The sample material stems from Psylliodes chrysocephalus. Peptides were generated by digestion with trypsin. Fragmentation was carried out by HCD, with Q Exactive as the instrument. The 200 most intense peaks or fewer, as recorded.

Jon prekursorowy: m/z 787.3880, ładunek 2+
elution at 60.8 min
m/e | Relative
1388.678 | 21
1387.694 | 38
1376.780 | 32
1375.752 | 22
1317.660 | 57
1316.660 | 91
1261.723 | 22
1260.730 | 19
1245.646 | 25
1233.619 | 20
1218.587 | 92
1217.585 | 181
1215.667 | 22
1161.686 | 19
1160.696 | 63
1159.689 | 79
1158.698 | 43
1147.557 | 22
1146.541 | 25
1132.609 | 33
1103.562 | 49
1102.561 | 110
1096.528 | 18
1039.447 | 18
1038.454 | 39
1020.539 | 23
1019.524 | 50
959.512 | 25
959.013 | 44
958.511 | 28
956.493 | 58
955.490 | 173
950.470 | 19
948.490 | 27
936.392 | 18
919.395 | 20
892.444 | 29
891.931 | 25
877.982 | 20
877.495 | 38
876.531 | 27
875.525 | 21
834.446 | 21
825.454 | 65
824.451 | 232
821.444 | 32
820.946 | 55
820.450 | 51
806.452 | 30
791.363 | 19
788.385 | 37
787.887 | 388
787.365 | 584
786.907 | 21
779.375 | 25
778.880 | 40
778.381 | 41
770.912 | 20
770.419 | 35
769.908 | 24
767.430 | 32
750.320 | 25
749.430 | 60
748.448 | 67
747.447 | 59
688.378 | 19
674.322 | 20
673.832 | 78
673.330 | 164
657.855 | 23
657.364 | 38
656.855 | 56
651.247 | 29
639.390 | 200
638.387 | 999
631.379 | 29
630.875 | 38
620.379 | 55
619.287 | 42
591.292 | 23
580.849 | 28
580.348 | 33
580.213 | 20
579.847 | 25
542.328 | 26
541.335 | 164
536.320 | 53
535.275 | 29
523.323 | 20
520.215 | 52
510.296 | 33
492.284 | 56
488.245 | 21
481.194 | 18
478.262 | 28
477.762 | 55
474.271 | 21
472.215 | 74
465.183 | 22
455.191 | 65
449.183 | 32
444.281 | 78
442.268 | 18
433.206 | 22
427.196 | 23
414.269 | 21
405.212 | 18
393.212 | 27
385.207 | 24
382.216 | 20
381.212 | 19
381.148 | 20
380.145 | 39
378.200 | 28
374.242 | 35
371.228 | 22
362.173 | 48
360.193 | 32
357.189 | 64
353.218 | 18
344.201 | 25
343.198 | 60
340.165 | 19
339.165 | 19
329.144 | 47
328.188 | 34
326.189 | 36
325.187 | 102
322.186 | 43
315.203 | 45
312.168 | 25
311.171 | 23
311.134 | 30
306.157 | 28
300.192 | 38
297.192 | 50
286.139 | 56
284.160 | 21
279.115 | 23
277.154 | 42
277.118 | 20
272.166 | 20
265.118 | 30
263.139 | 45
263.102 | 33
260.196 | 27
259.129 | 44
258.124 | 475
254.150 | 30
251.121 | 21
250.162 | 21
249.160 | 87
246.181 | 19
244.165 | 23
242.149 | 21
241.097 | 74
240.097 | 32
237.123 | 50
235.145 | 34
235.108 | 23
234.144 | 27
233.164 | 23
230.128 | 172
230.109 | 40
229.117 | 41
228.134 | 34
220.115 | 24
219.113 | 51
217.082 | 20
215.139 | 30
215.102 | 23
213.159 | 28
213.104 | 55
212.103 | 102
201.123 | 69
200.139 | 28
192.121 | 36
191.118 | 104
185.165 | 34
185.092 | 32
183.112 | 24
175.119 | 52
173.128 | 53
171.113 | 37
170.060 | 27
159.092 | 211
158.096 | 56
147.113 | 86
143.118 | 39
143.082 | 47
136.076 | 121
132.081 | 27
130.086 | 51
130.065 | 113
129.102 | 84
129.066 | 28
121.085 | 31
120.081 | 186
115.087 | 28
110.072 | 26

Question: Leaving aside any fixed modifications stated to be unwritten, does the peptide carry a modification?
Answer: None to report.

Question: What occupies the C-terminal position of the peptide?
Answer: The residue is lysine (K).

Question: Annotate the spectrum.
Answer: y1 +K at 147.113, y2 +V at 246.181, y4 +PT at 444.281, y5 +P at 541.335, y6 +P at 638.387, y7 +E at 767.430, y8 +G at 824.451, y9 +M at 955.490, y10 +F at 1102.561, y11 +D at 1217.585, y12 +V at 1316.660, y13 +A at 1387.694, b2 +WA at 258.124, b3 +V at 357.189, b4 +D at 472.215, b5 +F at 619.287, b6 +M at 750.320, b8 +GE at 936.392, y1-18 at 129.102, y1-17 at 130.086, y5-18 at 523.323, y6-18 at 620.379, a2 at 230.128, a5 at 591.292, parent-18^2 at 778.381, int(AV-28) at 143.118, int(AV) at 171.113, int(TV-28) at 173.128, int(TV-18) at 183.112, int(TV) at 201.123, int(VD) at 215.102, int(DF-28) at 235.108, int(FM-28) at 251.121, int(DF) at 263.102, int(FM) at 279.115, int(AVD) at 286.139, int(VDF) at 362.173, int(PPPT) at 393.212, int(AVDF) at 433.206, int(FMGE) at 465.183, int(PPPTV) at 492.284, imm(F) at 120.081, imm(W) at 159.092, imm(F) isotope at 121.085, b2 isotope at 259.129, y6 isotope at 639.390, parent-18^2 isotope at 778.880, parent-18^2 2nd isotope at 779.375, y8 isotope at 825.454, y9 isotope at 956.493, y10 isotope at 1103.562, y11 isotope at 1218.587, y12 isotope at 1317.660

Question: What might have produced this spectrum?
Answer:
1) WAVDFMGEPPPTVK, probability 0.99

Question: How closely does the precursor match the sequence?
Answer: Taking 787.3896 as the calculated m/z, the error equals -2.0 ppm.